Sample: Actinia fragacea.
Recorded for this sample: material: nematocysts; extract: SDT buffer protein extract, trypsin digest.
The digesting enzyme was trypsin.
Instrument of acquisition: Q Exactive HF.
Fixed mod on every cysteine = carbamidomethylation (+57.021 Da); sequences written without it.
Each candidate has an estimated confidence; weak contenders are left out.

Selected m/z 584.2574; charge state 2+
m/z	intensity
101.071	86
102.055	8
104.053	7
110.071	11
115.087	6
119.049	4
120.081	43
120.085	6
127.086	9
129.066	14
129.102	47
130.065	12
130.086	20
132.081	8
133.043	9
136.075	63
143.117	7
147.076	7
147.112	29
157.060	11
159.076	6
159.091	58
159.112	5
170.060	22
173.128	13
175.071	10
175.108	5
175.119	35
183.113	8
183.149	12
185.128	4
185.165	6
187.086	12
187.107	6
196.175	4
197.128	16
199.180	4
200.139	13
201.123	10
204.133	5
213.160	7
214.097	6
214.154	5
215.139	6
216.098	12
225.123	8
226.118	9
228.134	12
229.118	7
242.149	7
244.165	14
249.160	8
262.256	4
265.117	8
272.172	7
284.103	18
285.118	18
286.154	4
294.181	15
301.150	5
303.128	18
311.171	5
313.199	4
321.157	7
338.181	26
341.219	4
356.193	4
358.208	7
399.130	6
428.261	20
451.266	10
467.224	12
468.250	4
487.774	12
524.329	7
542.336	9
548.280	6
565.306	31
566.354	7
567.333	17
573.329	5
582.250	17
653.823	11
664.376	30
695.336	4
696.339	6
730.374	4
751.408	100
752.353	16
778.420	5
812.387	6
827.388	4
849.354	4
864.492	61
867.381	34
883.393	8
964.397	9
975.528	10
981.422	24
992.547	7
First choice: WNDGLDEYR
Probability: 99%
Theoretical neutral mass: 1166.4993 Da; Precursor mass error: +0.9 ppm
Matched peaks:
ion	m/z
Imm-Y	136.08
Imm-W	159.09
y1	175.12
y7	867.38
y2	338.18
y8	981.42
b2-NH3	284.10
y4	582.25
y6	752.35
y3	467.22
y8-NH3	964.40
Imm-E	102.06
y2-NH3	321.16
b3-NH3	399.13
y5	695.34
Likely interfering peptide: SSQLSVNLYR, 2+, precursor 583.81. Ions: b2 175.07, b3 303.13, y3 451.27, y4 565.31, y5 664.38, y6 751.41, y7 864.49, y8 992.55